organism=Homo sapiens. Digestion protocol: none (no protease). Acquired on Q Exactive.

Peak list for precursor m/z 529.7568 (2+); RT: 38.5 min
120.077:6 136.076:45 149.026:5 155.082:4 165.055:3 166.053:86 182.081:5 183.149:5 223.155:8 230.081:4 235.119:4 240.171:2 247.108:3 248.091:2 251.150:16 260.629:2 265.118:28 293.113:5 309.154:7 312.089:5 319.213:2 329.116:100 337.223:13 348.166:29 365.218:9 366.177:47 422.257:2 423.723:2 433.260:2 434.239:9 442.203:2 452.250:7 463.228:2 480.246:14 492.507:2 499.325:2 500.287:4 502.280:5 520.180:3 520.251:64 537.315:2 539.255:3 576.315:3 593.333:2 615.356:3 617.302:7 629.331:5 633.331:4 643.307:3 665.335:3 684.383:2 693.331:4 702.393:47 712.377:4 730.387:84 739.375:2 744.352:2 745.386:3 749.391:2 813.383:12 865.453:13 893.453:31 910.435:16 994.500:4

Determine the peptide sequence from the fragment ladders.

The 2+ precursor at m/z 529.7568 corresponds to a neutral mass of 1057.499 Da.

Starting from water plus a proton (19.018), the y series reads from the C-terminus:
y1 166.053: +147.035 = M(+15.99)
y2 329.116: +163.063 = Y
y3 442.203: +113.087 = L/I
y4 539.255: +97.052 = P
y6 693.331: +154.076 = a mass that would fit G + P
Step from the last y ion to MH+: 365.18 = an open gap

b ions, from the N-terminus, starting at a proton (1.007):
b2 251.150: +250.143 = a mass that would fit H + L/I
b3 366.177: +115.027 = D
b4 463.228: +97.051 = P
b5 520.251: +57.023 = G
b6 617.302: +97.051 = P
b7 730.387: +113.085 = L/I
b8 893.453: +163.066 = Y
Subtracting water and the last b ion from MH+: 147.04 = M(+15.99)

Putting the steps together: [250.143]DPGPLYM(ox). This is not a full sequence. Any L could be I.

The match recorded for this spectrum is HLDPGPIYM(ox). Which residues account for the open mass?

250.143 = HL (calculated 250.143)
Whole peptide: calculated 1057.490 Da, measured 1057.499.

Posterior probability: 99%
Peak labels:
- Y immonium, 136.08
- internal PG, 155.08
- y1, 166.05
- a2, 223.16
- b2, 251.15
- b5^2+, 260.63
- y2-CH4SO, 265.12
- b6^2+, 309.15
- y2, 329.12
- b3-H2O, 348.17
- internal PGPI, 365.22
- b3, 366.18
- y3, 442.20
- b4, 463.23
- b5, 520.25
- y4, 539.26
- b6, 617.30
- y6-CH4SO, 629.33
- y6, 693.33
- a7, 702.39
- b7-H2O, 712.38
- b7, 730.39
- y7-CH4SO, 744.35
- a8, 865.45
- b8, 893.45